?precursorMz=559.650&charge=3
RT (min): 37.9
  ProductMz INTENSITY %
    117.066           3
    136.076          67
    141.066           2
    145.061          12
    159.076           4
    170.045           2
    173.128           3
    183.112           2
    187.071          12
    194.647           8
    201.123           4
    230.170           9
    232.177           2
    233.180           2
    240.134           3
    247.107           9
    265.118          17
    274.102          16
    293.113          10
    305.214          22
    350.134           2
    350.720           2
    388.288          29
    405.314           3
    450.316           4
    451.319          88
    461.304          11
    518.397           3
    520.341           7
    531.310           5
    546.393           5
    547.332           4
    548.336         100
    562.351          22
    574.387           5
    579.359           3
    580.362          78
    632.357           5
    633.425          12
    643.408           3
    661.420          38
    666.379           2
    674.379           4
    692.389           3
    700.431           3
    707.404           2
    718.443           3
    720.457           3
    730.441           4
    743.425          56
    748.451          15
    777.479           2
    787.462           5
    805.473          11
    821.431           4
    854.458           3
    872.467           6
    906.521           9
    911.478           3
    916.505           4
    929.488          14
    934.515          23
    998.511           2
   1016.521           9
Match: DK[TMTpro]LSGEYEK[TMTpro] [0.99]
From protein: Heat shock 70 kDa protein 4 (Hspa4, O88600) | Position in protein: 630-638 | Taxon: Rattus norvegicus | Observed mass: 1675.928 Da
Fragment annotation: int SG-CO at 117.066, imm Y at 136.076, int SG at 145.061, int GE-CO at 159.076, int LS-CO at 173.128, int LS-H2O at 183.112, int GE at 187.071, int LS at 201.123, int EY-CO at 265.118, int SGE at 274.102, int EY at 293.113, intact tag at 305.214, int GEY at 350.134, y1 at 451.319, int K[TMTpro]L-CO at 518.397, a2 at 520.341, b2-NH3 at 531.310, int K[TMTpro]L at 546.393, b2 at 548.336, y2-H2O at 562.351, y2 at 580.362, a3 at 633.425, b3-H2O at 643.408, b3 at 661.420, a4 at 720.457, b4-H2O at 730.441, y3 at 743.425, b4 at 748.451, a5 at 777.479, b5-H2O at 787.462, b5 at 805.473, y4-H2O at 854.458, y4 at 872.467, a6 at 906.521, y5-H2O at 911.478, b6-H2O at 916.505, y5 at 929.488, b6 at 934.515, y6-H2O at 998.511, y6 at 1016.521

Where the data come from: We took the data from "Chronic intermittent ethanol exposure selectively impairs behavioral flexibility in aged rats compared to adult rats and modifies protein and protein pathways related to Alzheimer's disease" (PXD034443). Sample: Rattus norvegicus. Experimental condition: material: hippocampus; time: young adult (8 weeks old at start); tmt mix: ethanol gavage and water gavage rats; fraction: 18. The peptides result from digestion with trypsin. Mass spectrometer: Q Exactive HF.